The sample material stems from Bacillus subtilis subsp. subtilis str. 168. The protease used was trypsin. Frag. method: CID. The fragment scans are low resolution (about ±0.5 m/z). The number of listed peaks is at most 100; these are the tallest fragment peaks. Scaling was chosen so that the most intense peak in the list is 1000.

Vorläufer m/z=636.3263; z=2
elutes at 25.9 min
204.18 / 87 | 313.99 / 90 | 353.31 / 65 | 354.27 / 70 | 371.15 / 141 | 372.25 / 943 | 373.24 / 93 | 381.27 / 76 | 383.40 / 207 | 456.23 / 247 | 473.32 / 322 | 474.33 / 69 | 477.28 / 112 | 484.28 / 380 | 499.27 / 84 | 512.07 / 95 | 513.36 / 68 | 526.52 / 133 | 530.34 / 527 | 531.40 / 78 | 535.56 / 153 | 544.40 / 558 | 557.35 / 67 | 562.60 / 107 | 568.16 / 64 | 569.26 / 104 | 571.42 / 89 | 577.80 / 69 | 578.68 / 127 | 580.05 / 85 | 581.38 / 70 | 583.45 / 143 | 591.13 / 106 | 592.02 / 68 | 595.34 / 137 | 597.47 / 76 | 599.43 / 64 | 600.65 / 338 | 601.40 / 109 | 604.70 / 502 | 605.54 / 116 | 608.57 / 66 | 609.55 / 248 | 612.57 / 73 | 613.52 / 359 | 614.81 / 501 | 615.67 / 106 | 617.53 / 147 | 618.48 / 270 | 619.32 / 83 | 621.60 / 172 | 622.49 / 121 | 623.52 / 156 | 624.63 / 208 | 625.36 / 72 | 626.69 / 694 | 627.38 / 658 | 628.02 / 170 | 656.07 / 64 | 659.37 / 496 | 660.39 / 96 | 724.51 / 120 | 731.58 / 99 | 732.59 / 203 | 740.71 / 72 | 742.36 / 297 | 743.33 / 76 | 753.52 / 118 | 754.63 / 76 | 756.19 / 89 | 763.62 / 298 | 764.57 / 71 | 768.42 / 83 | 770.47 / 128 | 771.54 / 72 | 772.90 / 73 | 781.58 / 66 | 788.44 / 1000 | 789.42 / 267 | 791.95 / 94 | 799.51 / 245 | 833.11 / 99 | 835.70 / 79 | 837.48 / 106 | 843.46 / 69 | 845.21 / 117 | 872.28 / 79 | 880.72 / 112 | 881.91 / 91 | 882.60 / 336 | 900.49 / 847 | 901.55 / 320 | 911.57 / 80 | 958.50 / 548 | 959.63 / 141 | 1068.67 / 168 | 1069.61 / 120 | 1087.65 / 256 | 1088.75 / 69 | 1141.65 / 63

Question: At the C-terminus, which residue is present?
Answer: That is lysine (K).

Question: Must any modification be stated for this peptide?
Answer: No, there is none to report.

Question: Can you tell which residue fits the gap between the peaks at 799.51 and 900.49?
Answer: gap=100.98; residue=threonine (T); residue mass=101.05

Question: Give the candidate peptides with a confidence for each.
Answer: ALEGLEEGTPAGK [near certain, 99%]

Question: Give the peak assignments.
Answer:
788.44  y8
372.25  y4
900.49  b9
627.38  precursor-H2O²⁺
544.40  y11²⁺
958.50  y10
530.34  y6
659.37  y7
484.28  b5
473.32  y5
901.55  y9
742.36  b7
789.42  y8 13C
1087.65  y11
799.51  b8
1068.67  b11
371.15  b4
959.63  y10 13C
595.34  b6-H2O
660.39  y7 13C
373.24  y4 13C
204.18  y2
531.40  y6 13C
743.33  b7 13C
354.27  y4-H2O
1088.75  y11 13C
474.33  y5 13C
513.36  y6-NH3
353.31  b4-H2O

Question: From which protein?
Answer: Orotidine 5'-phosphate decarboxylase (pyrF, P25971), residues 99 to 111.

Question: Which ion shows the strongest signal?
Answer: The ion y8 accounts for m/z 788.44: the last 8 residues (EEGTPAGK), charge 1+.

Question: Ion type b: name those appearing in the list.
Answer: b4, b5, b7, b8, b9 and b11.